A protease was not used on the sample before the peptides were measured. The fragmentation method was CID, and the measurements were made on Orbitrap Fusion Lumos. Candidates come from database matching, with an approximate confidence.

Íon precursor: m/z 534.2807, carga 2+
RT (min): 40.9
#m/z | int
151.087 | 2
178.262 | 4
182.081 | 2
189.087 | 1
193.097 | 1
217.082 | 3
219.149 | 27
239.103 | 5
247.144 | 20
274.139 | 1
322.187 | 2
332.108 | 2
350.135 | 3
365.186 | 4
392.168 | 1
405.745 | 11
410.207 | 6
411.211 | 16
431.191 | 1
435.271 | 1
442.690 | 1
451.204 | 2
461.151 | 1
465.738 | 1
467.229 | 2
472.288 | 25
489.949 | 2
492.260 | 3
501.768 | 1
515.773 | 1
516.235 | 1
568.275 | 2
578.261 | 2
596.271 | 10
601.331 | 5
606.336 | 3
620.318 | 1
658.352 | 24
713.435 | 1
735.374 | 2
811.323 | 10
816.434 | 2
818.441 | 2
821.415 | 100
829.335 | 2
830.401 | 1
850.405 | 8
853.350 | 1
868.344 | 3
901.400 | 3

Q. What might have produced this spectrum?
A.
1) FVYGEPVTR (very strong, 99%)

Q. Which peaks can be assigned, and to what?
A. 821.415 is y7, 219.149 is a2, 472.288 is y4, 658.352 is y6, 247.144 is b2, 411.211 is y7(2+), 596.271 is b5, 410.207 is b3, 601.331 is y5, 350.135 is int(YGE), 578.261 is b5-H2O, 467.229 is b4, 568.275 is a5

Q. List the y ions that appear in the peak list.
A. y4, y5, y6 and y7.

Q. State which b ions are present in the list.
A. b2, b3, b4 and b5.

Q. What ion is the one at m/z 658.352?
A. m/z 658.352, ion y6, the last 6 residues (GEPVTR), charge 1+.

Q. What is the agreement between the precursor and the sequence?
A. Since the calculated m/z is 534.2796, the error works out to +2.0 ppm.